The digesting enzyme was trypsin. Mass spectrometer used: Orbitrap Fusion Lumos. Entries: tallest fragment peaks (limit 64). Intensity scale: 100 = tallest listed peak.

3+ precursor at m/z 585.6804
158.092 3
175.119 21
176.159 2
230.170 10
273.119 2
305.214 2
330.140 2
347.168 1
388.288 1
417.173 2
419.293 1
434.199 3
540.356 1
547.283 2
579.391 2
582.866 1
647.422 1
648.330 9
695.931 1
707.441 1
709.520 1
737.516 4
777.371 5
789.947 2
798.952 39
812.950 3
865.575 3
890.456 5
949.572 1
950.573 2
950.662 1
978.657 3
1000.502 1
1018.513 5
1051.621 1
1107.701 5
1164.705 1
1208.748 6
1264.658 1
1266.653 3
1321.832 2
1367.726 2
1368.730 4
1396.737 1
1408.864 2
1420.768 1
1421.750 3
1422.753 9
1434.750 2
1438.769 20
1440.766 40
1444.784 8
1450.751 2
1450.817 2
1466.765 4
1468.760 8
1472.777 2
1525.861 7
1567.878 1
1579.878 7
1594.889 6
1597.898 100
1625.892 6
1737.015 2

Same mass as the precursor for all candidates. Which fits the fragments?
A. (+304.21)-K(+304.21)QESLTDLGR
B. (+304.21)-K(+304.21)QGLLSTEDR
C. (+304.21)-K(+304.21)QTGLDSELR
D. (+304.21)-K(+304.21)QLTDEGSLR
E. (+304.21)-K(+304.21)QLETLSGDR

E, peptide (+304.21)-K(+304.21)QLETLSGDR.

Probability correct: 0.99
Ion assignments: {"158.092": "y1-17", "175.119": "y1", "273.119": "y2-17", "305.214": "tag ion", "330.140": "y3-17", "347.168": "y3", "417.173": "y4-17", "434.199": "y4", "547.283": "y5", "648.330": "y6", "695.931": "b7-18(2+)", "709.520": "a1", "737.516": "b1", "777.371": "y7", "865.575": "b2", "890.456": "y8", "950.662": "a3", "978.657": "b3", "1000.502": "y9-18", "1018.513": "y9", "1107.701": "b4", "1208.748": "b5", "1321.832": "b6", "1408.864": "b7"}